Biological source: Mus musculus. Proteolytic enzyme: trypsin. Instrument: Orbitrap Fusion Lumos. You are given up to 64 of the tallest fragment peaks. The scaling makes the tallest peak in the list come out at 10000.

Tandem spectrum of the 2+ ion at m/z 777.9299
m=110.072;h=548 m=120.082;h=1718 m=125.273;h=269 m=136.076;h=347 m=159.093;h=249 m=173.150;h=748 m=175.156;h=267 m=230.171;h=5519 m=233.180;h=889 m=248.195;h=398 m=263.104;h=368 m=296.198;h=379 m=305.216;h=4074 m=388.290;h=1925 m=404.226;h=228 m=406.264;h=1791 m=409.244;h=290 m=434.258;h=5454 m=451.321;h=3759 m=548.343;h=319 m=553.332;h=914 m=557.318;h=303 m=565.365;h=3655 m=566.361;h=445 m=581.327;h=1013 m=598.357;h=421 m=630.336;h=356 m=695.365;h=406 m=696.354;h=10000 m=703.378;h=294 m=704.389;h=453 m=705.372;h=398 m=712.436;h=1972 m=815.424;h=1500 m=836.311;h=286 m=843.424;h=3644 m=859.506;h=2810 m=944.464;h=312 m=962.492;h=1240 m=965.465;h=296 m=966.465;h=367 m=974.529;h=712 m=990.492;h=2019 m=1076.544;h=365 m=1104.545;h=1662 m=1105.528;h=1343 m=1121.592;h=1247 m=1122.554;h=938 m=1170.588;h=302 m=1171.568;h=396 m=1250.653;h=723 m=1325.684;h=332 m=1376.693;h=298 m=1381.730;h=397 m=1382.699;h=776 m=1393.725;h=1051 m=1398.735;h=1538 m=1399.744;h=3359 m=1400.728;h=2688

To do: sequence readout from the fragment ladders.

The precursor has m/z 777.9299 and charge 2+, which gives a neutral mass of 1553.845 Da.

y ions in order from the C-terminus, measured from water plus a proton (19.018):
y1 451.321: +432.303 = K(+304.21)
y2 565.365: +114.044 = N
y3 712.436: +147.071 = F
y4 859.506: +147.070 = F
y5 974.529: +115.023 = D
y6 1121.592: +147.063 = F
Remaining mass between the last y ion and MH+: 433.26 = E with the terminal +304.21

b-ion series, N-terminus onward, starting at 1.007 (a proton):
b1 434.258: +433.251 = E with the terminal +304.21
b2 581.327: +147.069 = F
b3 696.354: +115.027 = D
b4 843.424: +147.070 = F
b5 990.492: +147.068 = F
b6 1104.545: +114.053 = N
Last b ion to MH+ minus water: 432.30 = K(+304.21)

Peptide matched to the spectrum: [TMTpro]-EFDFFNK[TMTpro], computed mass 1553.838 Da.

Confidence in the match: 99%
Matched peaks: 120.082 is F immonium, 263.104 is internal FD, 305.216 is cleaved tag, 406.264 is a1, 434.258 is b1, 451.321 is y1, 548.343 is y2-NH3, 553.332 is a2, 565.365 is y2, 581.327 is b2, 696.354 is b3, 712.436 is y3, 815.424 is a4, 843.424 is b4, 859.506 is y4, 962.492 is a5, 974.529 is y5, 990.492 is b5, 1076.544 is a6, 1104.545 is b6, 1121.592 is y6